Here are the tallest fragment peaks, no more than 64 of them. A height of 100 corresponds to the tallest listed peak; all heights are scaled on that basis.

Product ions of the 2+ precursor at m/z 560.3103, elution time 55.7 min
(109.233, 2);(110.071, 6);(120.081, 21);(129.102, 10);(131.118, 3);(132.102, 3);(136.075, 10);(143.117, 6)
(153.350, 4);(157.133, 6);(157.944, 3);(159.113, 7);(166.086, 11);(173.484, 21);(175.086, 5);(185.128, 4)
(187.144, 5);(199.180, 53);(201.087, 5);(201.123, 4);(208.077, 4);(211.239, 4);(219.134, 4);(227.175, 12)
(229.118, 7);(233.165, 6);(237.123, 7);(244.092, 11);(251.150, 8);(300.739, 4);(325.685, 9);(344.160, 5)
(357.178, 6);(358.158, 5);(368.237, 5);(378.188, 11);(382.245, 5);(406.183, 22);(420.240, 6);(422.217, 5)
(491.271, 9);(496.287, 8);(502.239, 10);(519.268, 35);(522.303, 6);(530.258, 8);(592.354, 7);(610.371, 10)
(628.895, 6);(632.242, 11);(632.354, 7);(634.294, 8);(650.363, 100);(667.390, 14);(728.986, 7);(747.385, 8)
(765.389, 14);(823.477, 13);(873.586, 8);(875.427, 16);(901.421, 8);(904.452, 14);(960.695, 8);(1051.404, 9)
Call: LLQDPGNHLI [99%]
Modified residues: none; Elemental formula: C50H82N14O15; Calculated monoisotopic mass: 1118.6084 Da; Error: -2.1 ppm; Explained intensity: 44%; Protein's organism: Homo sapiens; Measured neutral mass: 1118.606 Da
Matched peaks: imm H 110.071; y1 132.102; a2 199.180; b2 227.175; y6++ 325.685; internal LQD 357.178; y3 382.245; internal PGNH 406.183; internal GNHL 422.217; y4 496.287; internal PGNHL 519.268; y6 650.363; y7-H2O 747.385; y7 765.389; b8 875.427

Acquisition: Sampled organism(s): Homo sapiens. Experimental condition: run type: fraction series; strain: SK-N-MC expressing HLA-A*02:01; material: cells; health: Ewing sarcoma; treatment: untreated; extract: HLA class I peptides (bb7.2 immunoprecipitation); fraction: 10. Take into account that no protease digestion was applied to these peptides. The data come from Orbitrap Fusion.